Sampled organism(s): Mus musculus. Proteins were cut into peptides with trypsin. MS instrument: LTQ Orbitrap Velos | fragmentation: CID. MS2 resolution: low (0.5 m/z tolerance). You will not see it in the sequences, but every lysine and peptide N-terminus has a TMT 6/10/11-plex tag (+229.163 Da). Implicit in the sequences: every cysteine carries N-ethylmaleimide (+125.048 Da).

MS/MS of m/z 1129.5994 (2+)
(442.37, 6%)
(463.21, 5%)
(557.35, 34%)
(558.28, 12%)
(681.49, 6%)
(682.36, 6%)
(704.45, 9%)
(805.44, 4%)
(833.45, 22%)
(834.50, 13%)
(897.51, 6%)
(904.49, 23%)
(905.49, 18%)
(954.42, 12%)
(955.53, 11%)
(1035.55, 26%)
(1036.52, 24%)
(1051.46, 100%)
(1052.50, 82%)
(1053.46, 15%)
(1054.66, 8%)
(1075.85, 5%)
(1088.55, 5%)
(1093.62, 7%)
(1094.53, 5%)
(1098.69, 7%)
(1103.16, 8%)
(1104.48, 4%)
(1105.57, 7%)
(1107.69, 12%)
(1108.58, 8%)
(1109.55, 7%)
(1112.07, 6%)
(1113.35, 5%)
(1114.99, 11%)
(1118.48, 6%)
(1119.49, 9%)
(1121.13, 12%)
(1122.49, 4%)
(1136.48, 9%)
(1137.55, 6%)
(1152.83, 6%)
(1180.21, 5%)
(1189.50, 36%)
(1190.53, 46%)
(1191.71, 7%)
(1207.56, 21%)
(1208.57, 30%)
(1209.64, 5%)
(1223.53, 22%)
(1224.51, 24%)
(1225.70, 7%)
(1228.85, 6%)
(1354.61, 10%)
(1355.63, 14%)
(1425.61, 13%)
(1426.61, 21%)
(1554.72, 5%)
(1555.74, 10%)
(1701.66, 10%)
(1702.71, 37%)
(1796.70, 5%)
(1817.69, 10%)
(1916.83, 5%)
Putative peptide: LVDFEAMTAPGSEAFSK - almost certain, 99%
Modified residues: only the fixed ones
Formula: C96[13C]8H162N20[15N]2O31S
Theoretical neutral mass: 2257.1706 Da
Intensity explained: 56%
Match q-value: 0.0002
From protein: Tetratricopeptide repeat domain 13 (Ttc13, A0A1L1SSC7)
Location: 781-797
Residues the ladder does not order: L1-V2, S12-E13, A14-F15, S16-K17
Fragment matches: y2 (463.21), y4 (681.49), y6 (897.51), y7 (954.42), y8 (1051.46), y9 (1122.49), y10 (1223.53), y11 (1354.61), y12 (1425.61), y13 (1554.72), y14 (1701.66), b2 (442.37), b3 (557.35), b4 (704.45), b5 (833.45), b6 (904.49), b7 (1035.55), b8 (1136.48), b9 (1207.56), y9-18 (1104.48), y9-17 (1105.57), b8-18 (1118.48), b8-17 (1119.49), b9-18 (1189.50), a5 (805.44), b3 13C (558.28), b5 13C (834.50), y8 13C (1052.50), b8 13C (1137.55)